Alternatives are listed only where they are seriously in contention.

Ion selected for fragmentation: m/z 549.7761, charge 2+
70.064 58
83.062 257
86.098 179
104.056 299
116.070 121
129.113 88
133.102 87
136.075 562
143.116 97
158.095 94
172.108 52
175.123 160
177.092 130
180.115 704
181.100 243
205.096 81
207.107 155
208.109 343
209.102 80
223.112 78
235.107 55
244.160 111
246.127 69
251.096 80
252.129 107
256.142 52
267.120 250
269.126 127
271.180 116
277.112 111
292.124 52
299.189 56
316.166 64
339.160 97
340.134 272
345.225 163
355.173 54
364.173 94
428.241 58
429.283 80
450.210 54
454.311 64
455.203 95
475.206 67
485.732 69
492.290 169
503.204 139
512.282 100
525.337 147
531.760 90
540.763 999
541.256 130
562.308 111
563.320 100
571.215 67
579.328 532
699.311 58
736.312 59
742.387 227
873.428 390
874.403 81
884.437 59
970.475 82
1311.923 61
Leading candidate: QPMYSFGIR (confident, 99%)
Modified residues: none
Monoisotopic mass: 1097.5328 Da
Precursor error: +4.4 ppm
Bonds covered: 7 of 8
Protein: Outer dense fiber protein 3 (LOC727524, A0A7M7MW54)
Residues: 132-140
Observed mass: 1097.538 Da
Interpreted peaks: 175.123 [y1], 345.225 [y3], 492.290 [y4], 579.328 [y5], 742.387 [y6], 873.428 [y7], 970.475 [y8], 485.732 [y8^2], 158.095 [y1-NH3], 271.180 [y2-NH3], 562.308 [y5-NH3], 208.109 [b2-H2O], 340.134 [b3-NH3], 503.204 [b4-NH3], 736.312 [b6-H2O], 540.763 [prec-H2O^2], 541.256 [prec-NH3^2], 205.096 [int. FG], 235.107 [int. SF], 292.124 [int. SFG], 70.064 [imm(P)], 86.098 [imm(L/I)], 129.113 [imm(R)], 136.075 [imm(Y)]

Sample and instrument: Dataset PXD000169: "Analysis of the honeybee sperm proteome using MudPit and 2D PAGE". The sample analysed here came from Apis mellifera. Experimental condition: material: sperm; time: adult male, 2-3 weeks after emergence; method: MudPIT, strong cation exchange then C18, Agilent QTOF. The digestion used trypsin.